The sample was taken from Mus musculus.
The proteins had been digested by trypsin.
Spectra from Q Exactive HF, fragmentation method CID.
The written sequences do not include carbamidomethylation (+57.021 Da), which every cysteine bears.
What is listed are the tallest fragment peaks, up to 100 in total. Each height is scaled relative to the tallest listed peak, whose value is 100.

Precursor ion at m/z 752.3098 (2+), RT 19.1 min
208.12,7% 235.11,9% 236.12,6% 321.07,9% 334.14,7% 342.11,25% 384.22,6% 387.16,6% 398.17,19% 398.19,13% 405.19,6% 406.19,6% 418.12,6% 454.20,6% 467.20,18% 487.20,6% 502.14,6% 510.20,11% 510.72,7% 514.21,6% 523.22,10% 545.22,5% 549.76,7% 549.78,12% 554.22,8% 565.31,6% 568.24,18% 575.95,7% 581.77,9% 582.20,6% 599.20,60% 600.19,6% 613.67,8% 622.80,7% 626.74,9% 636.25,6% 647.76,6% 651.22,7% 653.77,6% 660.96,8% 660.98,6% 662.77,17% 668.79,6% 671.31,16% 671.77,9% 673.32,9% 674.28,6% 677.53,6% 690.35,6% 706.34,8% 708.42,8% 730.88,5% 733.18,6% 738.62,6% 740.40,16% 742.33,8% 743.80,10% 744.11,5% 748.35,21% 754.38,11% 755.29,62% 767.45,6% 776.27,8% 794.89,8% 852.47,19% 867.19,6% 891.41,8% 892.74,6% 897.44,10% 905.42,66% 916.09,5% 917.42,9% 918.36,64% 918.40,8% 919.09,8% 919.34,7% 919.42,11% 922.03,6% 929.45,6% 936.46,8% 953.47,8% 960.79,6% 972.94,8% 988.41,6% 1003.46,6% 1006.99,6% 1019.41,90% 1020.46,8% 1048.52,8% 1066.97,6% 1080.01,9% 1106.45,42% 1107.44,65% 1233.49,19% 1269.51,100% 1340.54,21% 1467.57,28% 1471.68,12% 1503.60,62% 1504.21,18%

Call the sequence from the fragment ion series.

For the precursor at m/z 752.3098 in charge state 2+, the neutral mass is 1502.605 Da.

The y series is read from the C-terminus and starts from water plus a proton (19.018):
y2 342.11: +323.09 = a gap that could be C(+57.02) + Y
y3 502.14: +160.03 = C(+57.02)
y4 599.20: +97.06 = P
y5 755.29: +156.09 = R
y6 918.36: +163.07 = Y
y7 1019.41: +101.05 = T
y8 1106.45: +87.04 = S
y9 1269.51: +163.06 = Y
y10 1340.54: +71.03 = A
Taking the last y ion from MH+ leaves 163.07 = Y

b series, N-terminal end first, starting from the mass of a proton (1.007):
b2 235.11: +234.10 = a gap that could be A + Y, or F + S, or H + P
b3 398.17: +163.06 = Y
b? 905.42: +507.25 = residues left unassigned

So far the sequence reads YAYSTYRPC[gap 323.09], with masses in place of the unread parts.

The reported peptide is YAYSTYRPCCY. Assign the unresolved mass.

323.09 Da is C(cam)Y, whose residues add up to 323.094.
Peptide mass: 1502.596 Da (calculated).

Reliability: very high
Interpreted peaks:
342.11 y2
502.14 y3
599.20 y4
755.29 y5
918.36 y6
1019.41 y7
510.20 y7²⁺
1106.45 y8
1269.51 y9
1340.54 y10
235.11 b2
398.17 b3
905.42 b7
626.74 y9-NH3²⁺
467.20 b4-H2O
568.24 b5-H2O
743.80 p-NH3²⁺
1503.60 p
321.07 internal-CC
418.12 internal-PCC